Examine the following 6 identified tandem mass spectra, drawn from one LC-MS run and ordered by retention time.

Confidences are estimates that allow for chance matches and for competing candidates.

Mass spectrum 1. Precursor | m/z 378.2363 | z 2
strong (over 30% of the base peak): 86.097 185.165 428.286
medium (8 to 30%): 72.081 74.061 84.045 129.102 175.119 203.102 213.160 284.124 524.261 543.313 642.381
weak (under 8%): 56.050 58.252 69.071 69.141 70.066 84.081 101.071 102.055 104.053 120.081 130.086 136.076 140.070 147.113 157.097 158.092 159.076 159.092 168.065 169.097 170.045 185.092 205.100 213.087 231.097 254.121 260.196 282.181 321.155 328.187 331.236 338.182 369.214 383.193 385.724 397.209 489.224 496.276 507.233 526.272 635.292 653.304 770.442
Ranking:
* IVDPAIK, near certain
Calculated mass: 754.4589 Da; Matched intensity: 62%; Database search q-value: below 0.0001; Taxon: Paracoccus denitrificans
Peaks accounted for: immonium L/I at 86.10; y4 at 428.29; a2 at 185.17; y6 at 642.38; y5 at 543.31; y1-H2O at 129.10; int(DPA) at 284.12; immonium V at 72.08; b2 at 213.16; y2 at 260.20; y1 at 147.11; int(DP-CO) at 185.09; int(PA) at 169.10; immonium P at 70.07; int(PAI) at 282.18; immonium K-NH3 at 84.08; y1-NH3 at 130.09; int(DP) at 213.09; b5 at 496.28; int(DPAI) at 397.21; y3 at 331.24; int(VDPA) at 383.19; b3 at 328.19

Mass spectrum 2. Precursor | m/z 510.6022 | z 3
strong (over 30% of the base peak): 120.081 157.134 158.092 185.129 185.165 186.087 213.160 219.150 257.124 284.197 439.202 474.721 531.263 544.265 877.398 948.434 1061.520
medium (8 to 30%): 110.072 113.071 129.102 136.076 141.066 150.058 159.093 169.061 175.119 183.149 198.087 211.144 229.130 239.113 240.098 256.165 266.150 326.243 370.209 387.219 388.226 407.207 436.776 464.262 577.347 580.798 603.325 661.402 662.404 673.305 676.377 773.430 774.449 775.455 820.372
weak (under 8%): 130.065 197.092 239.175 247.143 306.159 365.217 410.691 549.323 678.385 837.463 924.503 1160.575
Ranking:
* NAALVLAGFEHTMR, near certain
Calculated mass: 1528.7820 Da; Matched intensity: 75%; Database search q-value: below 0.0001; Taxon: Paracoccus denitrificans
Peaks accounted for: y8 at 948.43; a2 at 158.09; b2 at 186.09; y7 at 877.40; y8++ at 474.72; immonium F at 120.08; int(LV-CO) at 185.17; y9++ at 531.26; y9 at 1061.52; b3 at 257.12; int(AL) at 185.13; int(LV) at 213.16; y7++ at 439.20; y4 at 544.27; int(ALV) at 284.20; int(AL-CO) at 157.13; y1 at 175.12; y5 at 673.31; y10++ at 580.80; y6 at 820.37; y3 at 407.21; b3-NH3 at 240.10; int(AAL) at 256.17; immonium H at 110.07; a3 at 229.13; b4 at 370.21; b2-NH3 at 169.06; int(LVL) at 326.24; b3-H2O at 239.11; y6++ at 410.69; y2 at 306.16

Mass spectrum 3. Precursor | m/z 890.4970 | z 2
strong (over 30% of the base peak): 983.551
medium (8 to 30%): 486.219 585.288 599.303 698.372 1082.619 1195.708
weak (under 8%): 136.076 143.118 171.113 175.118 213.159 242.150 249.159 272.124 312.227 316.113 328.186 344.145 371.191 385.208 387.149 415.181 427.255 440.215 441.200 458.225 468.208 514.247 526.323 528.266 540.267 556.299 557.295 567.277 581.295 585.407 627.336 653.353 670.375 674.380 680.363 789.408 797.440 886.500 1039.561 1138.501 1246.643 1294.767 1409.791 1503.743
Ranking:
* VAAEDVLVPGEDVVIVR, near certain
Calculated mass: 1778.9778 Da; Matched intensity: 84%; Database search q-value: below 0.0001; Taxon: Paracoccus denitrificans
Peaks accounted for: y9 at 983.55; y10 at 1082.62; y11 at 1195.71; b7 at 698.37; b5 at 486.22; b6 at 585.29; y5 at 585.41; y13 at 1409.79; int(AAED) at 387.15; b2 at 171.11; b3 at 242.15; b5-H2O at 468.21; int(AED) at 316.11; y1 at 175.12; y12 at 1294.77; b8 at 797.44; a6 at 557.30; int(AEDV) at 415.18; a5 at 458.23; int(VL) at 213.16; a7 at 670.38; int(DVLV) at 427.26; int(DVL) at 328.19; b7-H2O at 680.36; int(EDV) at 344.15; b6-H2O at 567.28; int(VLV) at 312.23; y8 at 886.50; b4 at 371.19; int(AAE) at 272.12; a2 at 143.12

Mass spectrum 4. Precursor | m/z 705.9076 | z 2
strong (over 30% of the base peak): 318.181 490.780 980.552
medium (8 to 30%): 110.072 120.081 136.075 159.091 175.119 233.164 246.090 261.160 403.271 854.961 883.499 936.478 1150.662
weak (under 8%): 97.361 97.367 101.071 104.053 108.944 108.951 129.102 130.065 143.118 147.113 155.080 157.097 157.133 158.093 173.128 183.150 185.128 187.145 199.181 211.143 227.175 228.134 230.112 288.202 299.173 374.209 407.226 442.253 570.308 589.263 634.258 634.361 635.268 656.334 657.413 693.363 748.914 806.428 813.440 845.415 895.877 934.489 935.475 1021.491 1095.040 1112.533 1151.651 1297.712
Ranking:
* IFGLPPEQVAAIR, near certain
Calculated mass: 1409.8031 Da; Matched intensity: 65%; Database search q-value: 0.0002; Taxon: Paracoccus denitrificans
Peaks accounted for: y9 at 980.55; y9++ at 490.78; b3 at 318.18; b2 at 261.16; a2 at 233.16; immonium F at 120.08; y1 at 175.12; y8 at 883.50; y11 at 1150.66; y8++ at 442.25; int(QV) at 228.13; int(AI) at 185.13; immonium Q at 101.07; int(LP-CO) at 183.15; int(QVA) at 299.17; int(AI-CO) at 157.13; y2 at 288.20; int(LP) at 211.14; y1-NH3 at 158.09

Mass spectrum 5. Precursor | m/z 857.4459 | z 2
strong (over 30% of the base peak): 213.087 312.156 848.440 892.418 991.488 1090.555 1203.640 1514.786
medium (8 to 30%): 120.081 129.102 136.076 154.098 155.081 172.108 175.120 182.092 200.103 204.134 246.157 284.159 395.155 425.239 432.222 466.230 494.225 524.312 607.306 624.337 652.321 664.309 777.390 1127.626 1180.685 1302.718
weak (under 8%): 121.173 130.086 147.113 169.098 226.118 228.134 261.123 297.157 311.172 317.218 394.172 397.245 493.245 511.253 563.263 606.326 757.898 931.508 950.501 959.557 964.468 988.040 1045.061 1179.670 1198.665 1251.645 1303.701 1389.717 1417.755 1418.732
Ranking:
* QAPDVIVVDLTMGEAR, near certain
Calculated mass: 1712.8767 Da; Matched intensity: 76%; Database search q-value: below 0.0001; Taxon: Paracoccus denitrificans
Peaks accounted for: y10 at 1090.56; y9 at 991.49; y11 at 1203.64; y8 at 892.42; y14 at 1514.79; int(PDV) at 312.16; int(PD) at 213.09; precursor-H2O++ at 848.44; b5-NH3 at 494.23; int(PDVI) at 425.24; y7 at 777.39; b2-H2O at 182.09; a2 at 172.11; b4-NH3 at 395.16; b2 at 200.10; y12 at 1302.72; b6-NH3 at 607.31; y6 at 664.31; int(PDVIV) at 524.31; y2 at 246.16; y1 at 175.12; b6 at 624.34; y4 at 432.22; y5 at 563.26; y13 at 1417.76; b4-H2O at 394.17; b3 at 297.16; int(AP) at 169.10; b5 at 511.25; b6-H2O at 606.33; y14++ at 757.90; b5-H2O at 493.25

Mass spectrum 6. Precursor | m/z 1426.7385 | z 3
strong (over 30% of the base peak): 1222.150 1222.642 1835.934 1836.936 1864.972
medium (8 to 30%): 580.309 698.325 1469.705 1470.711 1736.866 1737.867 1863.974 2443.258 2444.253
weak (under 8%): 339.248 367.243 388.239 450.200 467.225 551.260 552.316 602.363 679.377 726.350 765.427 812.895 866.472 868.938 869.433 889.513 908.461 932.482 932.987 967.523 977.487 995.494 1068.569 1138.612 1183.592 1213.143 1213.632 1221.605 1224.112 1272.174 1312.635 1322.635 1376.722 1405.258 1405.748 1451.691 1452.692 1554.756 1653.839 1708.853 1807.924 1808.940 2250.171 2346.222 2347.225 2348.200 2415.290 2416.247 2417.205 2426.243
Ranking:
* VENAHFPISPETFPGIVPPGTNIPLVELEDTTTYTIGVGR, near certain
Calculated mass: 4277.1896 Da; Matched intensity: 88%; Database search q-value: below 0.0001; Taxon: Paracoccus denitrificans
Peaks accounted for: y23++ isotope at 1222.64; b17 isotope at 1836.94; y23++ at 1222.15; b17 at 1835.93; y17 isotope at 1864.97; y17 at 1863.97; y23 isotope at 2444.25; int(PPGTNI) at 580.31; b13 isotope at 1470.71; y23 at 2443.26; b13 at 1469.71; b16 isotope at 1737.87; b6 at 698.33; b16 at 1736.87; y14 at 1554.76; y10 at 1068.57; b9 at 995.49; y22 isotope at 2347.23; y12 at 1312.64; b8 at 908.46; y23-NH3++ at 1213.63; y17++ isotope at 932.99; y6 at 602.36; y11 at 1183.59; int(PPGTN) at 467.23; b13-NH3 at 1452.69; y27++ isotope at 1405.75; y15 at 1653.84; b13-H2O at 1451.69; y9 at 967.52; b11 at 1221.61; b9-H2O at 977.49; b12 at 1322.64; y23-NH3 at 2426.24; y23-H2O++ at 1213.14; y22 at 2346.22; b16++ isotope at 869.43; y8 at 866.47; y7 at 765.43; b13-H2O++ at 726.35; y17++ at 932.48; b5 at 551.26; b16++ at 868.94; y27++ at 1405.26

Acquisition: organism=Paracoccus denitrificans SD1. Recorded for this sample: material: cells. Protease for the digest: trypsin. Instrument: Orbitrap Exploris 480; fragmentation: HCD.